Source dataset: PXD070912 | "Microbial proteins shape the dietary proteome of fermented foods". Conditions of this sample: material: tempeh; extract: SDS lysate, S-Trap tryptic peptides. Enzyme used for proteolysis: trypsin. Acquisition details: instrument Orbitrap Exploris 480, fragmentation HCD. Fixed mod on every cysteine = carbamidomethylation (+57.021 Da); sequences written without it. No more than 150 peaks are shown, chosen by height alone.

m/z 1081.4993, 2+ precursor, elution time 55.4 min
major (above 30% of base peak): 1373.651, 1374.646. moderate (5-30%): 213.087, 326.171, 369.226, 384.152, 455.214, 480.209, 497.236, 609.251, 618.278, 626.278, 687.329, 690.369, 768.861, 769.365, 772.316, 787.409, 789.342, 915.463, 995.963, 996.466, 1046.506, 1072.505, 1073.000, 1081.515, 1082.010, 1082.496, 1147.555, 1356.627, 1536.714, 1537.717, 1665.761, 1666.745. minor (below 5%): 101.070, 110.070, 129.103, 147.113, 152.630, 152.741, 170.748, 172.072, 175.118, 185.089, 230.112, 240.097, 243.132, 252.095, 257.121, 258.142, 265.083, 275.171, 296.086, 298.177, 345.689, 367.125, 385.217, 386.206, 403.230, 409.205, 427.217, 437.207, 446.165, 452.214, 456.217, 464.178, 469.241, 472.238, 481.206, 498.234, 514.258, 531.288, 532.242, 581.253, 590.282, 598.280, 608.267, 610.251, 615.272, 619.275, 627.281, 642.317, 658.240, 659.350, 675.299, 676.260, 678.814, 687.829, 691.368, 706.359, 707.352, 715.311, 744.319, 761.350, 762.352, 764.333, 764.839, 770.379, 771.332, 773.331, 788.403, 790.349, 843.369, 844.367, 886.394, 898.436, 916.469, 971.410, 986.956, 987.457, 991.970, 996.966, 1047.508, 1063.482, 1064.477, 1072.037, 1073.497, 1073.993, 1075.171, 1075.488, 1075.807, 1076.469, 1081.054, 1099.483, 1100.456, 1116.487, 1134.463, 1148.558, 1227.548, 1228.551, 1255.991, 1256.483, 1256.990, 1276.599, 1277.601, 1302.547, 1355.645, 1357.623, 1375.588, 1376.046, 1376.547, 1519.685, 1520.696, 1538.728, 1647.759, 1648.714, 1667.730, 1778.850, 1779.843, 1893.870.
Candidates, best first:
1) GNPDIEYPETMQQQQQQK | near certain
Modifications: none
Molecular formula: C90H140N26O34S
Calculated monoisotopic mass: 2160.9746 Da
Precursor mass error: +4.4 ppm
Cleavages seen: 16 of 17
Measured neutral mass: 2160.984 Da
Specificity: one end was not made by the enzyme
Order taken from the database: G1-N2
Interpreted peaks:
- 101.070: imm. Q
- 129.103: y1-H2O
- 147.113: y1
- 172.072: b2
- 213.087: internal-PD
- 243.132: internal-IE
- 252.095: b3-NH3
- 258.142: y2-NH3
- 275.171: y2
- 326.171: internal-PDI
- 367.125: b4-NH3
- 384.152: b4
- 385.217: y3-H2O
- 386.206: y3-NH3
- 403.230: y3
- 455.214: internal-PDIE
- 456.217: internal-PDIE isotope
- 469.241: a5
- 480.209: b5-NH3
- 497.236: b5
- 514.258: y4-NH3
- 531.288: y4
- 608.267: b6-H2O
- 609.251: b6-NH3
- 610.251: b6-NH3 isotope
- 618.278: internal-PDIEY
- 626.278: b6
- 627.281: b6 isotope
- 642.317: y5-NH3
- 659.350: y5
- 678.814: y11-NH3++
- 687.329: y11++
- 687.829: y11++ isotope
- 715.311: internal-PETMQQ
- 761.350: a7
- 762.352: a7 isotope
- 768.861: y12++
- 769.365: y12++ isotope
- 770.379: y6-NH3
- 771.332: b7-H2O
- 772.316: b7-NH3
- 787.409: y6
- 789.342: b7
- 790.349: b7 isotope
- 886.394: b8
- 898.436: y7-NH3
- 915.463: y7
- 916.469: y7 isotope
- 986.956: y16-H2O++
- 987.457: y16-NH3++
- 995.963: y16++
- 996.466: y16++ isotope
- 996.966: y16++ 2nd isotope
- 1046.506: y8
- 1047.508: y8 isotope
- 1116.487: b10
- 1147.555: y9
- 1148.558: y9 isotope
- 1276.599: y10
- 1277.601: y10 isotope
- 1355.645: y11-H2O
- 1356.627: y11-NH3
- 1357.623: y11-NH3 isotope
- 1373.651: y11
- 1374.646: y11 isotope
- 1375.588: b12
- 1519.685: y12-NH3
- 1520.696: y12-NH3 isotope
- 1536.714: y12
- 1537.717: y12 isotope
- 1538.728: y12 2nd isotope
- 1647.759: y13-H2O
- 1665.761: y13
- 1778.850: y14
- 1779.843: y14 isotope
- 1893.870: y15